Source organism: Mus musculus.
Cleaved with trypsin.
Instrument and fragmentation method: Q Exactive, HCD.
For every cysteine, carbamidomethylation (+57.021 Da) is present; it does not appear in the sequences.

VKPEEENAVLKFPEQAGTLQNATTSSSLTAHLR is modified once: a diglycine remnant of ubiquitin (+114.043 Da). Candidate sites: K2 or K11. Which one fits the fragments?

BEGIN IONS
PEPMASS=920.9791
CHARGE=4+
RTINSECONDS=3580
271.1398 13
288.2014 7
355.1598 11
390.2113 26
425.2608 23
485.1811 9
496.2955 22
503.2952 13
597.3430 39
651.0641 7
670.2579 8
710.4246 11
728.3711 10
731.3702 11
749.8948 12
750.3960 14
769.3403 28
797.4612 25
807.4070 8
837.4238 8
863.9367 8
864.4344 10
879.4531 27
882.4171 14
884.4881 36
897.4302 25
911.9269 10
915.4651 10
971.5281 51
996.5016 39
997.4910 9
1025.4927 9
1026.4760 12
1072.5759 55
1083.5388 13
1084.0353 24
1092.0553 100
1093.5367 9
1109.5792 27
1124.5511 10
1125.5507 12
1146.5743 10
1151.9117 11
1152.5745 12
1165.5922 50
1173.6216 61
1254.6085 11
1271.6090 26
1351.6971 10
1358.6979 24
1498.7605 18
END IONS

It is K11, and not K2, that fits b8 at 897.4302, b9 at 996.5016 and b10 at 1109.5792. VKPEEENAVLK(gg)FPEQAGTLQNATTSSSLTAHLR, with K11 as the site.

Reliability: near certain
Peak assignments: 288.2014 -> y2, 355.1598 -> PEQ internal, 390.2113 -> K(gg)F internal, 425.2608 -> y3, 496.2955 -> y4, 503.2952 -> LK(gg)F internal, 597.3430 -> y5, 710.4246 -> y6, 728.3711 -> y21^3, 749.8948 -> b12^2, 750.3960 -> b12^2 iso1, 797.4612 -> y7, 879.4531 -> y17^2, 884.4881 -> y8, 897.4302 -> b8, 971.5281 -> y9, 996.5016 -> b9, 1072.5759 -> y10, 1083.5388 -> y21-17^2, 1084.0353 -> y21-17^2 iso1, 1092.0553 -> y21^2, 1109.5792 -> b10, 1151.9117 -> y31^3, 1165.5922 -> y22^2, 1173.6216 -> y11, 1351.6971 -> b11, 1358.6979 -> y13, 1498.7605 -> b12